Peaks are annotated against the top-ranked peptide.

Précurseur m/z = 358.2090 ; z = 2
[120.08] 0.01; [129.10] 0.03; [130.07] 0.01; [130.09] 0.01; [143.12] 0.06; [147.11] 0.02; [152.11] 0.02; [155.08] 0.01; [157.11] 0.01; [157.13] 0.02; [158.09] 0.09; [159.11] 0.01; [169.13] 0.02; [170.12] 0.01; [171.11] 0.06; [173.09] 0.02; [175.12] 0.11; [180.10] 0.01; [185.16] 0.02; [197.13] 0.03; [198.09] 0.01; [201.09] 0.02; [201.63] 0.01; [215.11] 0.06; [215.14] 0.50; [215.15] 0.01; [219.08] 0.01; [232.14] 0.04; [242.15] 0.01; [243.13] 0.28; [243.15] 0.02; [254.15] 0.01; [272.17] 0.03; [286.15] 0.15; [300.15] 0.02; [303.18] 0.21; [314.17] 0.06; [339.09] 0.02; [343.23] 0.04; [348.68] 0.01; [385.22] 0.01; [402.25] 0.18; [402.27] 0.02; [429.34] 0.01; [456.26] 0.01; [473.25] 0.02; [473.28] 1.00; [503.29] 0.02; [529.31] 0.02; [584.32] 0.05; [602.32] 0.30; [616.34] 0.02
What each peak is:
175.12 y1
232.14 y2
303.18 y3
402.25 y4
201.63 y4^2
473.28 y5
602.32 y6
243.13 b2
314.17 b3
157.11 y1-H2O
158.09 y1-NH3
215.11 y2-NH3
286.15 y3-NH3
385.22 y4-NH3
456.26 y5-NH3
584.32 y6-H2O
215.14 a2
143.12 internal AV-CO
171.11 internal AV
173.09 internal EA-CO
201.09 internal EA
242.15 internal AVA
300.15 internal EAV
Shortlist:
1) LEAVAGR, 0.99
Modifications: none | Molecular formula: C30H54N10O10 | Mass error: +1.4 ppm | Explained intensity: 87% | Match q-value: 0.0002 | Precursor neutral mass: 714.403 Da | Stretches of unproven order: none

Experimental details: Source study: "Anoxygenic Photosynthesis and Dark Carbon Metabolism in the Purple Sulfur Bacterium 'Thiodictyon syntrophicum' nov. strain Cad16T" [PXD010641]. The biological source of the sample is Candidatus Thiodictyon syntrophicum str. Cad16. Conditions of this sample: strain: Cad16T; genome: GCA_002813775.1; material: cells from in situ dialysis bag culture; medium: autotrophic Pfennig's medium II; setting: Lake Cadagno chemocline, in situ. Digested with trypsin. Run on Q Exactive, fragmented with HCD.